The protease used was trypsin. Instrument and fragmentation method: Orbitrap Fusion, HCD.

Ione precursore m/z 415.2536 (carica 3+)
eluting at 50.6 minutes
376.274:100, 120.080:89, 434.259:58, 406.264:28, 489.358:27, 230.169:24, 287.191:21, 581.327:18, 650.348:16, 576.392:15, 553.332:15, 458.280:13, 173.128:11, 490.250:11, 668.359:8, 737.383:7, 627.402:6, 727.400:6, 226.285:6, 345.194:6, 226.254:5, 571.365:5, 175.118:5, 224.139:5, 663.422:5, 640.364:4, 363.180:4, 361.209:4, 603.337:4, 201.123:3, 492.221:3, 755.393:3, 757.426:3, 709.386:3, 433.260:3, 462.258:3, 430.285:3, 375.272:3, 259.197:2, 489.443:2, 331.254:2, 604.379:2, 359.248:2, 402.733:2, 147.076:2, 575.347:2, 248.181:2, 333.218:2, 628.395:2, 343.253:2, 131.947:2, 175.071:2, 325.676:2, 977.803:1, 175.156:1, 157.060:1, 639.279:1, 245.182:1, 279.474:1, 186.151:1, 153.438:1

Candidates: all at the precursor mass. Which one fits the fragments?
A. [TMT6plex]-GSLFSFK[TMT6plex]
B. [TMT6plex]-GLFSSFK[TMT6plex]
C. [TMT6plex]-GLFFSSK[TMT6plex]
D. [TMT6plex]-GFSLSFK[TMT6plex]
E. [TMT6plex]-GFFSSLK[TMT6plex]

Answer: E
Matching b and y ions: 2 for A, 2 for B, 2 for C, 3 for D and 10 for E.

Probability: 0.99
Peaks accounted for:
m/z 120.080: F immonium
m/z 147.076: internal SS-28
m/z 157.060: internal SS-18
m/z 173.128: internal SL-28
m/z 175.071: internal SS
m/z 201.123: internal SL
m/z 230.169: cleaved tag
m/z 245.182: y2(2+)
m/z 259.197: a1
m/z 287.191: b1
m/z 359.248: y1-17
m/z 376.274: y1
m/z 406.264: a2
m/z 434.259: b2
m/z 489.358: y2
m/z 553.332: a3
m/z 576.392: y3
m/z 581.327: b3
m/z 640.364: a4
m/z 650.348: b4-18
m/z 663.422: y4
m/z 668.359: b4
m/z 727.400: a5
m/z 737.383: b5-18
m/z 755.393: b5